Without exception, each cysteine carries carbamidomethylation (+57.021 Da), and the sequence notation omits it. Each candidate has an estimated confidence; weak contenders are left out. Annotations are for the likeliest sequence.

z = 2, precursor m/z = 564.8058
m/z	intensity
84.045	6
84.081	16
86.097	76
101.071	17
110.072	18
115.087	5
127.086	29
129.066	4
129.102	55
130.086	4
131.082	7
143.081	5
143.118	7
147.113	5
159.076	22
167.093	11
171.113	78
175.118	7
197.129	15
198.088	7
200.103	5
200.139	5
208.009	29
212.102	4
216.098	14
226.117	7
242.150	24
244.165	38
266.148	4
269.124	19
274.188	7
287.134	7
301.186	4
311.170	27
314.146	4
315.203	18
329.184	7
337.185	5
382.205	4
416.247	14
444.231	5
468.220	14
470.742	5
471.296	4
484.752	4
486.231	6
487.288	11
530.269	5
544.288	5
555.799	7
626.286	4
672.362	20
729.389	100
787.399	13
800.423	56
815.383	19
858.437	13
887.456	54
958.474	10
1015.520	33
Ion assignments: {"147.11": "y1 +K", "244.17": "y2 +P", "315.20": "y3 +A", "416.25": "y4 +T", "487.29": "y5 +A", "672.36": "y7 +GQ", "729.39": "y8 +G", "800.42": "y9 +A", "887.46": "y10 +S", "444.23": "y10^2", "1015.52": "y12 +GA", "171.11": "b2 +LG", "242.15": "b3 +A", "329.18": "b4 +S", "129.10": "y1-18", "130.09": "y1-17", "470.74": "y11-18^2", "311.17": "b4-18", "382.21": "b5-18", "143.12": "a2", "301.19": "a4", "555.80": "precursor-18^2", "129.07": "int(GA)", "131.08": "int(AS-28)", "159.08": "int(AS)", "198.09": "int(GAS-18)", "200.10": "int(QA)", "216.10": "int(GAS)", "287.13": "int(GASA)", "314.15": "int(AGGQ)", "84.05": "immonium Q-17", "84.08": "immonium K-17", "86.10": "immonium L/I", "101.07": "immonium Q"}
Best match: LGASAGGQATAPK
Match confidence: 99%
Alternatives: none close
Monoisotopic mass: 1127.5935 Da
Explained intensity: 74%
Cleavages seen: 11 of 12
Protein match: D-alanyl-D-alanine carboxypeptidase (RAM_44925, A0A9R0P749)
Position in protein: 605-617
Taxon: Amycolatopsis mediterranei
Measured neutral mass: 1127.597 Da

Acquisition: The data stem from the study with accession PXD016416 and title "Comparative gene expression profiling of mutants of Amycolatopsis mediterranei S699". Species: Amycolatopsis mediterranei S699. Sample conditions: material: cells. Digestion enzyme: trypsin. Measurements were performed with Q Exactive as the instrument.